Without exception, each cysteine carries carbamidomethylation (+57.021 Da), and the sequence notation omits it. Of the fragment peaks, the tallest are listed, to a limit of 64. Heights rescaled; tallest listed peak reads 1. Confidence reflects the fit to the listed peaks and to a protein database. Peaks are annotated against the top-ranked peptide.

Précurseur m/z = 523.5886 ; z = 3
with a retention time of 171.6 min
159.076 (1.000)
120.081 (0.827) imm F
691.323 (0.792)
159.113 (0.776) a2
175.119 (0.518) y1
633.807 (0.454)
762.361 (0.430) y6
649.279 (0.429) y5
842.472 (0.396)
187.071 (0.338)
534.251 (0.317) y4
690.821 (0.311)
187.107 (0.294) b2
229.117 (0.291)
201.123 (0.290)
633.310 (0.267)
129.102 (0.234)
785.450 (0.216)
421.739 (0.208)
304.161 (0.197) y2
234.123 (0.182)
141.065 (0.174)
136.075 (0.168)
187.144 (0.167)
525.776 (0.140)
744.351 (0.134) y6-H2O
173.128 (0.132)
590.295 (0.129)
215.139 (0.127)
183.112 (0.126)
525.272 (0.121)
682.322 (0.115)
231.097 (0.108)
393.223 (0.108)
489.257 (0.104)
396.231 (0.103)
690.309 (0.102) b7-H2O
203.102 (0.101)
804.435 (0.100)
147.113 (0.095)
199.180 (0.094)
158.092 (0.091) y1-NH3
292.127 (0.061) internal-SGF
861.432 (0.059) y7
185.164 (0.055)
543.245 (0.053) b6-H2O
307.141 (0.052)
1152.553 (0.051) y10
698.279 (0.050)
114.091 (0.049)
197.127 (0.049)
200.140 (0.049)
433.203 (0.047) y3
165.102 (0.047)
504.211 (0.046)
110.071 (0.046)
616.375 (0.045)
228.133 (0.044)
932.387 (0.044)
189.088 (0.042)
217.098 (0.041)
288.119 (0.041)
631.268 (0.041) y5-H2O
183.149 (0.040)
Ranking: {"SVTESGFVLDTEER": 0.99}
Chemical formula: C66H105N17O27 | Error: +4.7 ppm | Bond coverage: 9 of 13 | Neutral mass: 1567.744 Da | Residues whose order the peaks leave open: S1-V2, T3-E4, S5-F7

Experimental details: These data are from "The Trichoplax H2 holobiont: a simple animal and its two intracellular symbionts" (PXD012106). The sample comes from Trichoplax sp. H2. The sample: material: whole animals. The proteins underwent trypsin digestion. Fragmentation: HCD; instrument: Q Exactive.